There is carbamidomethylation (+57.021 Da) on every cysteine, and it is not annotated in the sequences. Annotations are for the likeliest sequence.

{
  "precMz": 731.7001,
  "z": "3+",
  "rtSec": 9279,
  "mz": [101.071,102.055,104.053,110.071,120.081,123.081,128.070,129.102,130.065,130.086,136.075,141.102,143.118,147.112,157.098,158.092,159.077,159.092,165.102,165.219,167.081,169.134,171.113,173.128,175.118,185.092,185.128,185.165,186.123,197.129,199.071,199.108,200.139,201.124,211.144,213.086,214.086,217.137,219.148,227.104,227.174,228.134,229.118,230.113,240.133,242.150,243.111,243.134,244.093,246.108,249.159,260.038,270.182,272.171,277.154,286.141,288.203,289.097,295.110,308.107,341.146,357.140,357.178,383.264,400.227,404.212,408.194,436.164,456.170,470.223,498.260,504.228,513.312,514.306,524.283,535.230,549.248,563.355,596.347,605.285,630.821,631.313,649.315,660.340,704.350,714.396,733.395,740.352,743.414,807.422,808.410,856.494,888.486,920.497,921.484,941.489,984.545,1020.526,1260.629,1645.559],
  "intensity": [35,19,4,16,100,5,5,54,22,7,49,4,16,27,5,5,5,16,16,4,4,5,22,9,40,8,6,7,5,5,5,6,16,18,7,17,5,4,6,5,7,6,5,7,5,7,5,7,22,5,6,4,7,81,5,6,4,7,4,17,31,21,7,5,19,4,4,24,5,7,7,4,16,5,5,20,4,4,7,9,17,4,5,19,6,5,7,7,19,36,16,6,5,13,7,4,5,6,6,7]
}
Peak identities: y1 = 175.118, y2 = 272.171, y3 = 400.227, y4 = 513.312, y5 = 660.340, y6 = 807.422, y6++ = 404.212, y7 = 920.497, y10 = 1260.629, y10++ = 630.821, b2 = 308.107, b3 = 436.164, b4 = 535.230, y1-NH3 = 158.092, y5-CH4SO = 596.347, y6-CH4SO = 743.414, internal VLG = 270.182, internal GLD = 286.141, internal PDQ = 341.146, internal DQL = 357.178, internal VLGL = 383.264, internal LFM(+15.99) = 408.194, internal DPDQ = 456.170, imm(Q) = 101.071, imm(M) = 104.053, imm(F) = 120.081
Candidates, best first:
#1 FCQVLGLDPDQLFM(+15.99)LQPR (prob. 0.99)
Elemental formula: C98H153N25O28S2
Monoisotopic mass: 2192.0758 Da
Protein: NADPH-dependent diflavin oxidoreductase 1 (NDOR1, Q9UHB4)
Residues: 262-279
Organism: Homo sapiens
Order taken from the database: F1-C2, L5-D8, P9-Q11

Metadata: Taxon: Homo sapiens. The sample: strain: primary erythroid progenitor (CFU-E) cells; material: whole cell lysate; clinical group: healthy donor; treatment: unstimulated, growth factor deprived; method: label-free LC-MS/MS, Q Exactive. Proteins were subjected to digestion with trypsin. Fragmentation = HCD.